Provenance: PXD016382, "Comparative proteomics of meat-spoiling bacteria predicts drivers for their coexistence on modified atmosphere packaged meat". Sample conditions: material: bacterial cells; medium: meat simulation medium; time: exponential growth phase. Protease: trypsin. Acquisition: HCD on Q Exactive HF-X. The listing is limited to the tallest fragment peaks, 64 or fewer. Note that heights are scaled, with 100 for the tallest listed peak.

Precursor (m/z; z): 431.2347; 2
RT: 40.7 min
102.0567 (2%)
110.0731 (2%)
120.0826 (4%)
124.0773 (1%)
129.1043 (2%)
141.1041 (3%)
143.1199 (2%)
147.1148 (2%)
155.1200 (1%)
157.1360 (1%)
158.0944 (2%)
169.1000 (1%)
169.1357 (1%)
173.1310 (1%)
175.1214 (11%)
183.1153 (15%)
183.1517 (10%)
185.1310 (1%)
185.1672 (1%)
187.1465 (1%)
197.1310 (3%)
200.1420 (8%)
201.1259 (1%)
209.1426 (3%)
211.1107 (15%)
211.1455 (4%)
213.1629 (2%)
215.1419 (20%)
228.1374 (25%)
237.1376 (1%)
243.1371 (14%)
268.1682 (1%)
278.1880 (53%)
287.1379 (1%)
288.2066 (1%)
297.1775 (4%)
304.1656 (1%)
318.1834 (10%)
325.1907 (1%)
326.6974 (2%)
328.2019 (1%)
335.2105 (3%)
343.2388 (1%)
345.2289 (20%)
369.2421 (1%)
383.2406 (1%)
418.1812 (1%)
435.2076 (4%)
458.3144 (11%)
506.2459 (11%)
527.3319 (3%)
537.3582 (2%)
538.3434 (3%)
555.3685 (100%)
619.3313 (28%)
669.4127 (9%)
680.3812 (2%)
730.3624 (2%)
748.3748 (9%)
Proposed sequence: LELAMER
Certainty: fair
Other contenders: LEIAMER [speculative]
Ion assignments, taking the likeliest candidate:
102.0567 (2%) <immonium E>
110.0731 (2%) <unassigned>
120.0826 (4%) <unassigned>
124.0773 (1%) <unassigned>
129.1043 (2%) <unassigned>
141.1041 (3%) <unassigned>
143.1199 (2%) <unassigned>
147.1148 (2%) <unassigned>
155.1200 (1%) <unassigned>
157.1360 (1%) <unassigned>
158.0944 (2%) <y1-NH3>
169.1000 (1%) <unassigned>
169.1357 (1%) <unassigned>
173.1310 (1%) <unassigned>
175.1214 (11%) <y1>
183.1153 (15%) <unassigned>
183.1517 (10%) <unassigned>
185.1310 (1%) <unassigned>
185.1672 (1%) <unassigned>
187.1465 (1%) <unassigned>
197.1310 (3%) <unassigned>
200.1420 (8%) <unassigned>
201.1259 (1%) <unassigned>
209.1426 (3%) <unassigned>
211.1107 (15%) <unassigned>
211.1455 (4%) <unassigned>
213.1629 (2%) <unassigned>
215.1419 (20%) <a2>
228.1374 (25%) <unassigned>
237.1376 (1%) <unassigned>
243.1371 (14%) <b2>
268.1682 (1%) <unassigned>
278.1880 (53%) <unassigned>
287.1379 (1%) <y2-NH3>
288.2066 (1%) <unassigned>
297.1775 (4%) <unassigned>
304.1656 (1%) <y2>
318.1834 (10%) <unassigned>
325.1907 (1%) <unassigned>
326.6974 (2%) <unassigned>
328.2019 (1%) <unassigned>
335.2105 (3%) <unassigned>
343.2388 (1%) <unassigned>
345.2289 (20%) <unassigned>
369.2421 (1%) <unassigned>
383.2406 (1%) <unassigned>
418.1812 (1%) <y3-NH3>
435.2076 (4%) <y3>
458.3144 (11%) <unassigned>
506.2459 (11%) <y4>
527.3319 (3%) <unassigned>
537.3582 (2%) <unassigned>
538.3434 (3%) <unassigned>
555.3685 (100%) <unassigned>
619.3313 (28%) <y5>
669.4127 (9%) <unassigned>
680.3812 (2%) <unassigned>
730.3624 (2%) <y6-H2O>
748.3748 (9%) <y6>